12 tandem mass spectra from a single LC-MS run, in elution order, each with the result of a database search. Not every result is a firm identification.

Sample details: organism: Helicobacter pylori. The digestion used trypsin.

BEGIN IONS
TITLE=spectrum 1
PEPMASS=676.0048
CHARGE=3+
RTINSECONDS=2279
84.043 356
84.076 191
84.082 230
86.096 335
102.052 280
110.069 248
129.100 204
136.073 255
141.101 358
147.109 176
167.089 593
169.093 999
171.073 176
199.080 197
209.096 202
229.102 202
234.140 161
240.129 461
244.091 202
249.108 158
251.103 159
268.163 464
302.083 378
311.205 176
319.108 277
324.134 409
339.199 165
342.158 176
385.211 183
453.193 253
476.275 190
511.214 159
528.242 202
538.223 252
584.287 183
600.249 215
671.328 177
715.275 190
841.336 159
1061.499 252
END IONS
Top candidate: APAVLGNNEVDEH[+57.0215]FELSK
Estimated confidence: 0.30
Other possibilities: APAVLGNNEVDE[+57.0215]HFELSK (prob. 0.05)
Same sequence; the site is what is uncertain.
Ions assigned for the leading candidate:
  141.101 a2
  86.096 L/I immonium
  1061.499 y8
  110.069 H immonium
  84.082 K-NH3 immonium
  476.275 y4
  339.199 b4

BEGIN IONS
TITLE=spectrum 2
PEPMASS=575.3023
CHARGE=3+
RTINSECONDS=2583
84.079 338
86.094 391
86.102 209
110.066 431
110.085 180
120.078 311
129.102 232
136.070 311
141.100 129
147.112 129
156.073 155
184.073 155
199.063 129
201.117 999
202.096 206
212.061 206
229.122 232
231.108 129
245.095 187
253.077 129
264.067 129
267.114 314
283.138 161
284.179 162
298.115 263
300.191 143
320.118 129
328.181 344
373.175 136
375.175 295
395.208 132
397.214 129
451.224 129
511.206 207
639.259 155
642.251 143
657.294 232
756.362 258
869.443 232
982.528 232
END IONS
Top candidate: DLVNNSVLLVEN[+0.9840]EHK
Estimated confidence: 0.95
Other possibilities: none
Mass error: +3.6 ppm; Bond coverage: 8 of 14; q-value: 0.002
Ions assigned:
  86.094 L/I immonium
  328.181 b3
  756.362 y6
  129.102 y1-H2O
  229.122 b2
  657.294 y5
  869.443 y7
  982.528 y8
  511.206 y4-NH3
  284.179 y2
  300.191 a3
  395.208 y3-H2O
  147.112 y1

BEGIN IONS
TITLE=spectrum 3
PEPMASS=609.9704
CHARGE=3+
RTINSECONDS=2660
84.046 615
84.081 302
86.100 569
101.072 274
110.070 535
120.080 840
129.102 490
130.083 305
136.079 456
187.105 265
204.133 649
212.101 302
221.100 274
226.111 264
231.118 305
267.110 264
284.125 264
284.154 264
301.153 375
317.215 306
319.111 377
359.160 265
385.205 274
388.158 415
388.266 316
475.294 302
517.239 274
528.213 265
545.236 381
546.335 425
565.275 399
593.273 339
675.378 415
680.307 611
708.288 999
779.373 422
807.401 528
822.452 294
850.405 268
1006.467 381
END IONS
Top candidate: no peptide assigned

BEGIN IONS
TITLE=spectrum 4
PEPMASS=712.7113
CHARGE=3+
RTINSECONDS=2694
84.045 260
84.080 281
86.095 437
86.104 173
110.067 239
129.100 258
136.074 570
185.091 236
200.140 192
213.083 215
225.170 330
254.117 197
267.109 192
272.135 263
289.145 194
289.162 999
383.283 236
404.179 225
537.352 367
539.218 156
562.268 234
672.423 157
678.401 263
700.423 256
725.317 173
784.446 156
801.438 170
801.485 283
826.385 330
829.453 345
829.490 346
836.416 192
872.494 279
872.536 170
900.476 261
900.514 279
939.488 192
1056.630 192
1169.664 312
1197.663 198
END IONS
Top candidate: RLIPGYEAPSILTYS[+27.9949]ASNR
Estimated confidence: 0.45
Other possibilities: RLIPGYEAPSILTYSAS[+27.9949]NR (prob. 0.45)
Same sequence; the site is what is uncertain.
Ions assigned for the leading candidate:
  289.162 y2
  136.074 Y immonium
  86.095 L/I immonium
  537.352 b5
  829.453 b7
  826.385 y7
  1169.664 a11
  272.135 y2-NH3
  900.476 b8
  84.045 E-H2O immonium
  700.423 b6
  185.091 PS internal
  383.283 b3
  562.268 y5
  1197.663 b11
  725.317 y6
  672.423 a6

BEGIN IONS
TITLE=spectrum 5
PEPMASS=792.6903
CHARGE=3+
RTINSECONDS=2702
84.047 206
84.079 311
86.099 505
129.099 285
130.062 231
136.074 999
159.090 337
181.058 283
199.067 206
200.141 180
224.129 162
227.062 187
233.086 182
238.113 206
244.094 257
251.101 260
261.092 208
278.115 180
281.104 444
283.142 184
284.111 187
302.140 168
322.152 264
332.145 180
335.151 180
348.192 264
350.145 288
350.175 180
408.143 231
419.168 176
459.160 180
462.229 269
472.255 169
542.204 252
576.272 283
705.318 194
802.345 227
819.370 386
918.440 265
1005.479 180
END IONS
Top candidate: EDYNSSVYWLNSVNENNSNK
Estimated confidence: 0.90
Other possibilities: none
Mass error: +7.9 ppm; Bond coverage: 8 of 19; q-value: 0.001; Cleavage: one end was not made by the enzyme
Ions assigned:
  136.074 Y immonium
  86.099 L/I immonium
  819.370 y7
  159.090 W immonium
  576.272 y5
  462.229 y4
  918.440 y8
  348.192 y3
  244.094 NE internal
  408.143 b3
  802.345 y7-NH3
  705.318 y6
  227.062 b2-H2O
  350.175 SVY internal
  278.115 YN internal
  1005.479 y9

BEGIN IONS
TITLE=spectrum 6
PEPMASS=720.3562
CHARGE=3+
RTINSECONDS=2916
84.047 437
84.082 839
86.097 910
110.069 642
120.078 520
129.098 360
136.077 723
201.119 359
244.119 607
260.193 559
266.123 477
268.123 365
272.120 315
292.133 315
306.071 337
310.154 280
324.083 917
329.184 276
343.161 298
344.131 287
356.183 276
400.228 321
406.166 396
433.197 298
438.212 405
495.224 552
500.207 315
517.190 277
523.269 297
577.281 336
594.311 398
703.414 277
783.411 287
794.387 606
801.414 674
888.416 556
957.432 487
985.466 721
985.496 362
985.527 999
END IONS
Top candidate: N[+0.9840]GVVENYQAVVPSTWNAGPR
Estimated confidence: 0.55
Other possibilities: none
Ions assigned:
  136.077 Y immonium
  801.414 y7
  888.416 y8
  985.496 y9
  400.228 y4
  272.120 b3

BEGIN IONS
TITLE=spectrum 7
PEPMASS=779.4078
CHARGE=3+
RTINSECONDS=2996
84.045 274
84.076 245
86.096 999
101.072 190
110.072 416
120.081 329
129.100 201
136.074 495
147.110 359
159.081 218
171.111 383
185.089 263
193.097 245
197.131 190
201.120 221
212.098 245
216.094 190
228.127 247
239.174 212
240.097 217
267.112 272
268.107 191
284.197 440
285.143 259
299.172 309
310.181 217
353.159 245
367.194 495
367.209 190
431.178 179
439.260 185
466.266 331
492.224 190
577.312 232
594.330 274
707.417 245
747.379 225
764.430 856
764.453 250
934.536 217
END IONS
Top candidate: VGIVNSQTNNGAMNGIGIQVGYK at M+2
Estimated confidence: 0.55
Other possibilities: VGIVNSQTNN[+0.9840]GAMNGIGIQVGYK at M+1 (prob. 0.10); IGLISSQTNNGAMNGIGVQIGYK at M+1 (prob. 0.10); VGIVNSQTNNGAMN[+0.9840]GIGIQVGYK at M+1 (prob. 0.10)
Ions assigned for the leading candidate:
  86.096 L/I immonium
  764.430 y7
  367.194 y3
  136.074 Y immonium
  284.197 IGI internal
  466.266 y4
  299.172 GIQ internal
  84.045 Q-NH3 immonium
  594.330 y5
  707.417 y6
  310.181 y2
  934.536 y9
  129.100 a2
  101.072 Q immonium
  439.260 y8²⁺

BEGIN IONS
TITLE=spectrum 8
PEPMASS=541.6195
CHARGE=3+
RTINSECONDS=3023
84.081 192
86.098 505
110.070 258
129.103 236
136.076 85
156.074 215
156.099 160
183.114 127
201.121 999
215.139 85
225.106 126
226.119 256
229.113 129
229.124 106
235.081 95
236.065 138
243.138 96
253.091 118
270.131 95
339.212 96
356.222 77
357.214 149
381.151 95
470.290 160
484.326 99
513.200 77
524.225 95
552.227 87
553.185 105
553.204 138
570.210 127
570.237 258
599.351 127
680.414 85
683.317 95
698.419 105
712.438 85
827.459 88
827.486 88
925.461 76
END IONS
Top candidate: DILDKIELIGNENH
Estimated confidence: 0.90
Other possibilities: none
Mass error: +3.4 ppm; Bond coverage: 7 of 13; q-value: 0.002; Cleavage: one end was not made by the enzyme
Ions assigned:
  201.121 a2
  86.098 L/I immonium
  110.070 H immonium
  570.237 y5
  156.074 y1
  84.081 K-NH3 immonium
  553.204 y5-NH3
  253.091 y2-NH3
  229.124 b2
  698.419 b6
  243.138 IE internal
  381.151 y3-H2O
  683.317 y6
  827.459 b7
  552.227 y5-H2O
  215.139 IE-CO internal
  680.414 b6-H2O
  356.222 IEL internal
  513.200 y4
  925.461 y8

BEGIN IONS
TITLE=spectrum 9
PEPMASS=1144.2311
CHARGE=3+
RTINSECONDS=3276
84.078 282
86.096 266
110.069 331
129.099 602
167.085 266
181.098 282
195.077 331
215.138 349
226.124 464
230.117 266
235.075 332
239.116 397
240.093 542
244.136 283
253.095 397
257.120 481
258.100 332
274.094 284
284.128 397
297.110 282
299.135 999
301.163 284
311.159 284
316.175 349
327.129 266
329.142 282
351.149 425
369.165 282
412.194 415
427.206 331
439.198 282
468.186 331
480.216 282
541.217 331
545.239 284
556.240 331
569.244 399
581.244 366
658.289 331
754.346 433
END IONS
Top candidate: unidentified

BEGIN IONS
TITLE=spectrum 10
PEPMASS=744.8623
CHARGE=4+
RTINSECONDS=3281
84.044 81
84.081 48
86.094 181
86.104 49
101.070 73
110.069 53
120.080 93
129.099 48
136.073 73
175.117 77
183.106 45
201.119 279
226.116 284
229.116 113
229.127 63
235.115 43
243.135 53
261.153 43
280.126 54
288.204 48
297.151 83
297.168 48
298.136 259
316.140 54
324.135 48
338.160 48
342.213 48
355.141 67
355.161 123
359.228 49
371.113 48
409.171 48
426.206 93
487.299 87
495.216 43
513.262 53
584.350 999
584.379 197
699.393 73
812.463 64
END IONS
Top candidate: DLSLPQEASN[+0.9840]YLASSQSGSNNIDPQALR
Estimated confidence: 0.15
Other possibilities: DLSLPQEASNYLASSQSGSNN[+0.9840]IDPQALR (prob. 0.15); DLSLPQEASNYLASSQSGSN[+0.9840]NIDPQALR (prob. 0.10); DLSLPQEASNYLASSQSGSNNIDPQALR at M+1 (prob. 0.05)
Ions assigned for the leading candidate:
  584.350 y5
  298.136 b3-H2O
  86.094 L/I immonium
  355.161 PQE internal
  229.116 b2
  487.299 y4
  84.044 E-H2O immonium
  175.117 y1
  101.070 Q immonium
  136.073 Y immonium
  812.463 y7
  342.213 y3-NH3
  288.204 y2

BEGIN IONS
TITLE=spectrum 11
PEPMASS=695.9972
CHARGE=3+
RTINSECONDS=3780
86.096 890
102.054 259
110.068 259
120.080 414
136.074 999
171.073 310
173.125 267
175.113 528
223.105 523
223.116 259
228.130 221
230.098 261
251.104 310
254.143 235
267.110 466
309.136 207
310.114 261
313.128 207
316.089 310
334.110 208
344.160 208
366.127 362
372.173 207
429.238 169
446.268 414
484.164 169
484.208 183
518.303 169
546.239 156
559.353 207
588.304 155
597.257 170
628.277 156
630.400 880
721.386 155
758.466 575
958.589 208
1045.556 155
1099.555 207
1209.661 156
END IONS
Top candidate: SYDMSYMYSSLQAISAIR
Estimated confidence: 0.80
Other possibilities: none
Ions assigned:
  136.074 Y immonium
  86.096 L/I immonium
  630.400 y6
  758.466 y7
  223.105 a2
  446.268 y4
  366.127 b3
  251.104 b2
  559.353 y5
  429.238 y4-NH3

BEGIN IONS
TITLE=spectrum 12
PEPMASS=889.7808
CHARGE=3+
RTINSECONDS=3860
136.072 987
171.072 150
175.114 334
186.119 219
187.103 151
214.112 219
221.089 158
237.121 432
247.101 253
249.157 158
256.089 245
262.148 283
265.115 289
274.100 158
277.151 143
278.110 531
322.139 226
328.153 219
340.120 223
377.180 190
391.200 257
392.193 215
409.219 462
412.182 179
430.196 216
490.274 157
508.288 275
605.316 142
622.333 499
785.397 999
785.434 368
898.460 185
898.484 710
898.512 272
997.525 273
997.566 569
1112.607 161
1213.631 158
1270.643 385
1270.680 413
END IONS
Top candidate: STQNNVGLYTYGVGTDVLYNVFSR
Estimated confidence: 0.40
Other possibilities: none
Ions assigned:
  785.397 y6
  898.484 y7
  997.566 y8
  622.333 y5
  409.219 y3
  1270.643 y11
  262.148 y2
  508.288 y4
  391.200 LYN internal
  322.139 TYG internal
  392.193 y3-NH3
  1213.631 y10
  490.274 y4-H2O
  605.316 y5-NH3